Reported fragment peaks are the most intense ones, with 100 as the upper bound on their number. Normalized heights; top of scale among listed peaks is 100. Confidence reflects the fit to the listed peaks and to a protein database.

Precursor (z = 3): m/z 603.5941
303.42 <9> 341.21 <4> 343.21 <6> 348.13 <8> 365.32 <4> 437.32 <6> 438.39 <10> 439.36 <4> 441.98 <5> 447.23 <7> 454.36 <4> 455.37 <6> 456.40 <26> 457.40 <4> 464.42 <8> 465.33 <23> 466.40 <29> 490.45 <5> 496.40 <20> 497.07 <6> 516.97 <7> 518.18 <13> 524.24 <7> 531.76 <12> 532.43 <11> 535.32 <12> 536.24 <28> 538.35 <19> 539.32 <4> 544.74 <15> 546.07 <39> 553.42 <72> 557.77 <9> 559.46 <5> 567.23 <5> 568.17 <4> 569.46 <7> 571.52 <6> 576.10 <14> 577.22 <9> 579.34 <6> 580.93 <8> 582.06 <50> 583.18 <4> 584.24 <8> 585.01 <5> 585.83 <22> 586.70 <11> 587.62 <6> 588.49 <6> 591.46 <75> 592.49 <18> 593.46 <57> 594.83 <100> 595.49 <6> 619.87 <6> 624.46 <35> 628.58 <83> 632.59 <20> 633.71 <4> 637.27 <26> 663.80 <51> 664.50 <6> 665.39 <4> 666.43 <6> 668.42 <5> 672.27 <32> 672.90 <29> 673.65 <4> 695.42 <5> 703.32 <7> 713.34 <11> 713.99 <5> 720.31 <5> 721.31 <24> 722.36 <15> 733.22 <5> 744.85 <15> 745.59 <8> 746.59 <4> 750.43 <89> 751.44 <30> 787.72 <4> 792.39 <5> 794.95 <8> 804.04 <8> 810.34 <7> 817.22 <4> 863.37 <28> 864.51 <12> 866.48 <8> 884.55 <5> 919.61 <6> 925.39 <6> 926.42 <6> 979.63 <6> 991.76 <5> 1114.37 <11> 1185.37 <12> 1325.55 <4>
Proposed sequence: N(deam)SYVAGQYDDAASYQR
Confidence in the match: 95%
Modifications: deamidation on N1
Theoretical neutral mass: 1807.7649 Da
Precursor mass error: -2.5 ppm
Backbone bonds with an ion: 10 of 15
Species: Homo sapiens
Ion assignments: 628.58: y11-H2O(2+) or b12(2+), 553.42: y4, 593.46: b11(2+) or b6, 624.46: y5, 672.27: b13(2+), 466.40: y3, 637.27: y11(2+), 721.31: b7, 465.33: b4, 544.74: y9(2+), 557.77: b10(2+), 303.42: y2, 794.95: y14-H2O(2+), 804.04: y14(2+), 866.48: b8-H2O, 695.42: y6, 884.55: b8

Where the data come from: The sample was sourced from Homo sapiens. Sample conditions: strain: HEK293T; material: Flag-immunopurified G6PD from cells; genotype: G6PD site-specific acetyl-lysine K89; extract: in-gel trypsin digest of G6PD band. The digesting enzyme was trypsin. Precursors were fragmented using CID; instrument: LTQ Orbitrap. Fragment m/z values are accurate only to about 0.5.